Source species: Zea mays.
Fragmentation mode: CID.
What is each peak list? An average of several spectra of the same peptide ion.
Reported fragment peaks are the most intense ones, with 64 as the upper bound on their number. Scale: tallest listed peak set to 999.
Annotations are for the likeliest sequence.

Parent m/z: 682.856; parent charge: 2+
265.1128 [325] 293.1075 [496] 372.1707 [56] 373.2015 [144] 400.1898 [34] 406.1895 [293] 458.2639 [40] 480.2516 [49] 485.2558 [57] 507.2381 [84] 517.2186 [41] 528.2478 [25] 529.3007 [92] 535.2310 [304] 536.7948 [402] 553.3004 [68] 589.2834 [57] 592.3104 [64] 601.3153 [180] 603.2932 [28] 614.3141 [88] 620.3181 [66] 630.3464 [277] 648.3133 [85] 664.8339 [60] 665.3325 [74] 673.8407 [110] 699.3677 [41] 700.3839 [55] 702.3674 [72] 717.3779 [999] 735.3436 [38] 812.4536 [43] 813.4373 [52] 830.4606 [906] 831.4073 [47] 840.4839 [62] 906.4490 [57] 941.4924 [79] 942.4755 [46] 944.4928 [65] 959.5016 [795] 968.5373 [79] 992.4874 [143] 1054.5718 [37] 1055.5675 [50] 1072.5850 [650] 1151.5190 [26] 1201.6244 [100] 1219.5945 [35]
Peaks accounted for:
373.2015  y3
529.3007  y4
630.3464  y5
717.3779  y6
830.4606  y7
959.5016  y8
480.2516  y8 2+
1072.5850  y9
536.7948  y9 2+
1201.6244  y10
601.3153  y10 2+
293.1075  b2
406.1895  b3
535.2310  b4
648.3133  b5
735.3436  b6
992.4874  b8
699.3677  y6-H2O
812.4536  y7-H2O
813.4373  y7-NH3
941.4924  y8-H2O
942.4755  y8-NH3
1054.5718  y9-H2O
592.3104  y10-H2O 2+
517.2186  b4-H2O
265.1128  a2
507.2381  a4
620.3181  a5
673.8407  prec-H2O 2+
372.1707  internal-ELE
458.2639  internal-LSTR
485.2558  internal-ELEL
ID: YELELSTRPEK
Match probability: 99%
PTMs: none
Calculated mass: 1363.6983 Da
Share of listed intensity explained: 88%
Backbone bonds with an ion: 8 of 10